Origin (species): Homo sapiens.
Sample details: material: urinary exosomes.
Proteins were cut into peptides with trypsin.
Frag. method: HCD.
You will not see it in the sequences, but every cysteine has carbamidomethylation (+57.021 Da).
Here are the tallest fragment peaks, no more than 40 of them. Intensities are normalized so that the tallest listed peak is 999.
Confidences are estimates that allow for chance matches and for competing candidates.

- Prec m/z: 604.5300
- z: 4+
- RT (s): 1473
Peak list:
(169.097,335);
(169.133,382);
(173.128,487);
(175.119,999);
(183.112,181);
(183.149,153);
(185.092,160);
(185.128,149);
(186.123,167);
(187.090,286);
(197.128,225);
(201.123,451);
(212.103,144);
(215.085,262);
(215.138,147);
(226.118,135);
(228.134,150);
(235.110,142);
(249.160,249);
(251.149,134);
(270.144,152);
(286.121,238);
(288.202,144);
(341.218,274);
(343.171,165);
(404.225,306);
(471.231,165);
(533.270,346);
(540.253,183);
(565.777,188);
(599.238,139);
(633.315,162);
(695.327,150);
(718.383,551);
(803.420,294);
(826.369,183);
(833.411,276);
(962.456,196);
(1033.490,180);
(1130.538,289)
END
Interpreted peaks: 175.12 [y1+ +R], 404.23 [y4+ +ASA], 533.27 [y5+ +E], 718.38 [y7+ +GK], 833.41 [y8+ +D], 962.46 [y9+ +E], 1033.49 [y10+ +A], 1130.54 [y11+ +P], 565.78 [y11++], 599.24 [b5+], 826.37 [b7+ +IN]
Proposed peptide: MMQAHINPVFDPAEDGKEASAR at M+1
Posterior probability: 0.50
Close rivals: MMQAHIN(deam)PVFDPAEDGKEASAR, probability 0.35
Protein match: Solute carrier family 12 member 3 (SLC12A3, P55017)
Species: Homo sapiens
Precursor neutral mass: 2414.091 Da (M+1 peak)